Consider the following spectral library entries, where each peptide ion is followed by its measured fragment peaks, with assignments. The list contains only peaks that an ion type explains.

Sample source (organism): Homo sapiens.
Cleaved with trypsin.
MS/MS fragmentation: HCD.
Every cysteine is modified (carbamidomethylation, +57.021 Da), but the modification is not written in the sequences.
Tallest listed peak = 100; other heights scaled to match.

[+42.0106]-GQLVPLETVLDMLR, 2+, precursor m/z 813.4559
175.12 1 y1
210.09 5 b2-H2O
228.10 34 b2
323.17 5 b3-H2O
341.18 26 b3
412.25 2 a4
419.24 2 y3
440.25 2 b4
593.83 5 y10++
643.36 2 y11++
647.36 1 y5
847.47 3 y7
976.52 3 y8
1089.61 2 y9
1186.65 100 y10
1285.72 7 y11
1398.80 3 y12
Est. probability: 0.99

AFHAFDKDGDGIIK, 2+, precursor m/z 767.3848
110.07 40 imm(H)
120.08 7 imm(F)
129.10 20 y1-H2O
130.09 14 y1-NH3
147.11 31 y1
191.12 10 a2
209.10 22 internal-HA
242.19 4 y2-H2O
260.20 49 y2
285.13 4 internal-FH
338.16 36 b3-H2O
356.17 100 b3
399.21 9 a4
427.21 59 b4
430.30 35 y4
471.20 8 internal-HAFD
546.28 8 a5
574.27 15 b5
581.25 10 b11++
602.35 25 y6
628.78 4 b12-H2O++
637.79 21 b12++
649.33 10 y12-H2O++
658.33 97 y12++
689.30 24 b6
699.36 4 y7-H2O
717.38 14 y7
731.87 12 y13++
758.38 12 precursor-H2O++
845.47 28 y8
932.43 10 b8
960.50 35 y9
1104.48 18 b10
1107.57 61 y10
1161.50 8 b11
1178.60 57 y11
1274.58 28 b12
1315.66 4 y12
1387.65 13 b13
Est. probability: 0.99

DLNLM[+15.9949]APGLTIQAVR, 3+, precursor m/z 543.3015
158.09 14 y1-NH3
175.12 76 y1
201.12 97 a2
226.12 23 internal-APG
229.12 27 b2
268.17 10 internal-PGL
274.19 9 y2
343.16 22 b3
345.23 34 y3
375.17 11 internal-NLM[+15.9949]
473.28 100 y4
586.37 41 y5
674.31 11 b6
687.42 48 y6
857.53 18 y8
Est. probability: 0.99

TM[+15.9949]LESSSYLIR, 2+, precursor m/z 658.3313
136.08 9 imm(Y)
175.12 40 y1
185.09 28 b2-CH4SO
231.08 7 b2-H2O
249.09 100 b2
271.18 8 y2-NH3
288.20 8 y2
298.18 10 b3-CH4SO
362.17 20 b3
390.17 6 internal-M[+15.9949]LE
401.29 5 y3
564.35 5 y4
626.33 7 precursor-CH4SO++
651.38 13 y5
738.41 27 y6
825.44 98 y7
Est. probability: 0.99

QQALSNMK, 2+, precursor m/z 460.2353
129.10 57 y1-H2O
130.09 25 y1-NH3
147.11 35 y1
239.11 27 b2-H2O
240.10 80 b2-NH3
278.15 28 y2
310.15 13 b3-H2O
311.13 60 b3-NH3
315.17 7 internal-LSN
375.17 12 y3-NH3
392.20 14 y3
423.24 15 b4-H2O
441.25 7 b4
451.23 35 precursor-H2O++
462.20 10 y4-NH3
479.23 100 y4
592.31 38 y5
624.31 45 b6-H2O
663.35 71 y6
755.35 9 b7-H2O
774.38 7 y7-NH3
Est. probability: 0.99

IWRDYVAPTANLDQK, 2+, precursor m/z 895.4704
129.10 45 y1-H2O
130.09 23 y1-NH3
136.08 15 imm(Y)
147.11 34 y1
159.09 23 imm(W)
199.11 8 internal-PT
244.09 23 internal-DQ
257.16 39 y2-H2O
258.14 75 y2-NH3
275.17 57 y2
384.19 11 internal-PTAN
390.20 28 y3
456.27 9 b3
503.28 15 y4
612.30 15 internal-PTANLD
617.33 18 y5
688.36 14 y6
734.37 11 b5
789.41 8 y7
805.44 17 a6
816.41 15 b6-NH3
833.43 38 b6
869.43 9 y8-NH3
876.47 21 a7
886.46 47 y8
886.95 8 precursor-NH3++
904.47 100 b7
957.50 22 y9
1102.58 13 b9
1173.62 22 b10
1287.65 26 b11
1372.74 18 a12
1400.74 16 b12
1515.76 79 b13
Est. probability: 0.99